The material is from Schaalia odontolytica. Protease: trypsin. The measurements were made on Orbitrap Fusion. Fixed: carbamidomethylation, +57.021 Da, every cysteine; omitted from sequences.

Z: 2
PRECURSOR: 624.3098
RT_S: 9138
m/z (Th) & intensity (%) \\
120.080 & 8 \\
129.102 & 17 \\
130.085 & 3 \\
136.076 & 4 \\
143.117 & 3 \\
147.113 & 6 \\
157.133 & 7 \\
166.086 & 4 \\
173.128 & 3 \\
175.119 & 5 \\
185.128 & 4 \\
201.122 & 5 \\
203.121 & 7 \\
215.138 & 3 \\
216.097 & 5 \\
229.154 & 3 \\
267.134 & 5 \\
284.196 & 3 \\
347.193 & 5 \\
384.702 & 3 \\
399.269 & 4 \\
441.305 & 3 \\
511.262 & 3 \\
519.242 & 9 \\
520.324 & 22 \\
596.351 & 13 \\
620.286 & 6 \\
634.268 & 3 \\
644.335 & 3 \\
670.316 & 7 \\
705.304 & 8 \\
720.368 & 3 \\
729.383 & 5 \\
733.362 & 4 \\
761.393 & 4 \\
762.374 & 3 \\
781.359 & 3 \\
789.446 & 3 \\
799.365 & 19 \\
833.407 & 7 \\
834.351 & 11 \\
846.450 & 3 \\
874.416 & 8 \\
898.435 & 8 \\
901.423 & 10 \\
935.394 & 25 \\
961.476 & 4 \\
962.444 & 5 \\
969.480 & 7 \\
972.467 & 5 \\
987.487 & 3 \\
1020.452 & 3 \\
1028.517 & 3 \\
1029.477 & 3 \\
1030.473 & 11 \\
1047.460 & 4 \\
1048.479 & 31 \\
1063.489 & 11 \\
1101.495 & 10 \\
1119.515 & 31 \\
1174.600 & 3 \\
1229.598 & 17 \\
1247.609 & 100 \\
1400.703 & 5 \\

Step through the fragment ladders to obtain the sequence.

The precursor has m/z 624.3098 and charge 2+, which gives a neutral mass of 1246.605 Da.

y-ion ladder, read starting at the C-terminus, from H2O plus a proton (19.018):
y1 147.113: +128.095 = K
y3 347.193: +200.080 = a gap that fits A + E (order open)
y5 519.242: +172.049 = a gap that fits D + G (order open)
y6 634.268: +115.026 = D
y7 705.304: +71.036 = A
y8 834.351: +129.047 = E
y9 935.394: +101.043 = T
y10 1048.479: +113.085 = L/I
y11 1119.515: +71.036 = A
Gap from the last y ion to MH+: 128.10 = K

The b series goes from the N-terminus, and its starting value is a proton (1.007):
b? 729.383: +728.376 = unidentified residues
b? 901.423: +172.040 = a gap that fits D + G (order open)
b? 972.467: +71.044 = A
b? 1101.495: +129.028 = E
Remainder from the last b ion to MH+ minus water: 128.11 = K

Partial sequence: KALTEAD[172.040 Da]AEK. Mass does not tell L from I, so L stands for either.

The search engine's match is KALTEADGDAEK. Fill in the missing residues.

Gap 172.040 -> GD (172.048)
Whole peptide: calculated 1246.604 Da, measured 1246.605.

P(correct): 99%
Peak assignments: y1-H2O (129.102); y1-NH3 (130.085); y1 (147.113); y3 (347.193); b8-H2O 2+ (384.702); y5 (519.242); y6 (634.268); y7 (705.304); b7 (729.383); y8 (834.351); b9 (901.423); y9 (935.394); b10 (972.467); y10-H2O (1030.473); y10 (1048.479); b11 (1101.495); y11 (1119.515); parent (1247.609)